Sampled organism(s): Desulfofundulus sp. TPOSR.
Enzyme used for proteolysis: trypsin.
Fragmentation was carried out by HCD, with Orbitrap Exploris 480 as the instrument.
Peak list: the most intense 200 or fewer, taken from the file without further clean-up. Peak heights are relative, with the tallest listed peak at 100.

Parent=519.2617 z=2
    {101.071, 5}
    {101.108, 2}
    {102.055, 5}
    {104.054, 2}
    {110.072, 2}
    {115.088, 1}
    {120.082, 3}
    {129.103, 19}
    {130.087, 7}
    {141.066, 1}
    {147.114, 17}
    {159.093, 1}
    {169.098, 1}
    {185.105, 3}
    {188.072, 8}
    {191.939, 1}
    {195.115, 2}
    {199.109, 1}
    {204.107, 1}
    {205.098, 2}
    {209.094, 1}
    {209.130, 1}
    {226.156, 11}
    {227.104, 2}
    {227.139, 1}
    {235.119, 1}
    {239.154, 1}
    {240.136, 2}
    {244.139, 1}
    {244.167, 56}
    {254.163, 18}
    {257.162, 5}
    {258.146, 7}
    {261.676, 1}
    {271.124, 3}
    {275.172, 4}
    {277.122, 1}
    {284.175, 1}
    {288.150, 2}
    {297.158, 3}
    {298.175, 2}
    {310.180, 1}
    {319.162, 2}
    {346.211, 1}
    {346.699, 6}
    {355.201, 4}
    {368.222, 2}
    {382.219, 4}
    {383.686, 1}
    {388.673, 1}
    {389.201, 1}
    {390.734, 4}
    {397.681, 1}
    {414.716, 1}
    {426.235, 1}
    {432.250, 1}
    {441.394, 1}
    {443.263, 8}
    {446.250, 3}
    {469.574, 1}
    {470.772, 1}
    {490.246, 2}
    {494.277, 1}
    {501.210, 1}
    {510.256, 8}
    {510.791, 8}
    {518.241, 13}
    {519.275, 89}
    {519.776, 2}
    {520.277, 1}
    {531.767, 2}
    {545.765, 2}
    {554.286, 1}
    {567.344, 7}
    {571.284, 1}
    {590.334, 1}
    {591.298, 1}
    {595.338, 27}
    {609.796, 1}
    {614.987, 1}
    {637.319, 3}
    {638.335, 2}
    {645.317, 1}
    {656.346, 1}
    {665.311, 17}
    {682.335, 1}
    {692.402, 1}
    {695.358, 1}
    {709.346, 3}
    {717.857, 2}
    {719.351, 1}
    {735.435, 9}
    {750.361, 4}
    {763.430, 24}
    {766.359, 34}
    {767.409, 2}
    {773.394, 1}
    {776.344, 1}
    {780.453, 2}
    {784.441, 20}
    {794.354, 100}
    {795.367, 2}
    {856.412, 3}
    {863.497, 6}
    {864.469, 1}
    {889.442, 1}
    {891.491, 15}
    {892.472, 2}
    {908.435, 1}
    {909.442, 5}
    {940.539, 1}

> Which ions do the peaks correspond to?
147.114: y1 | 244.167: y2 | 288.150: b2 | 389.201: b3 | 665.311: b5 | 794.354: b6 | 397.681: b6++ | 129.103: y1-H2O | 130.087: y1-NH3 | 226.156: y2-H2O | 227.139: y2-NH3 | 355.201: y3-H2O | 889.442: y7-NH3 | 271.124: b2-NH3 | 501.210: b4-NH3 | 776.344: b6-H2O | 388.673: b6-H2O++ | 637.319: a5 | 766.359: a6 | 510.256: p-H2O++ | 199.109: internal-EP-CO | 209.094: internal-EP-H2O | 227.104: internal-EP | 101.108: imm(K) | 102.055: imm(E) | 104.054: imm(M) | 120.082: imm(F)

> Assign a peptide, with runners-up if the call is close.
1. MRTEFEPK	high

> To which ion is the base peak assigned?
The ion observed at m/z 794.354 is b6. It represents the first 6 residues (MRTEFE), charge 1+.

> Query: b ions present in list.
b2, b3, b5 and b6.

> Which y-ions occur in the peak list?
y1 and y2.